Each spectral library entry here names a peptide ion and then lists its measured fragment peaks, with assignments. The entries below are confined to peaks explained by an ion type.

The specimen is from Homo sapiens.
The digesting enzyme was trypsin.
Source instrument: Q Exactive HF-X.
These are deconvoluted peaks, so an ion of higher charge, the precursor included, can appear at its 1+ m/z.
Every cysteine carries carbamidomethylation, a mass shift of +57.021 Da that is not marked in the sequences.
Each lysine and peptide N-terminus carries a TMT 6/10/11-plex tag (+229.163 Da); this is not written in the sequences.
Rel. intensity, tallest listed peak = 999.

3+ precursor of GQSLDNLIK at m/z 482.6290
173.129[21] [SL-CO internal]; 183.113[29] [SL-H2O internal]; 200.140[41] [NL-CO internal]; 201.124[30] [SL internal]; 228.135[26] [NL internal]; 229.119[26] [LD internal]; 230.078[60] [DN internal]; 230.171[360] [tag ion]
287.192[48] [b1]; 376.276[999] [y1]; 387.256[38] [a2]; 415.251[155] [b2]; 474.288[60] [a3]; 484.272[97] [b3-H2O]; 489.361[758] [y2]; 502.283[359] [b3]
587.373[82] [a4]; 602.446[45] [y3]; 615.368[168] [b4]; 730.395[395] [b5]; 816.441[28] [a6]; 844.438[321] [b6]; 957.524[21] [b7]
How sure: 99%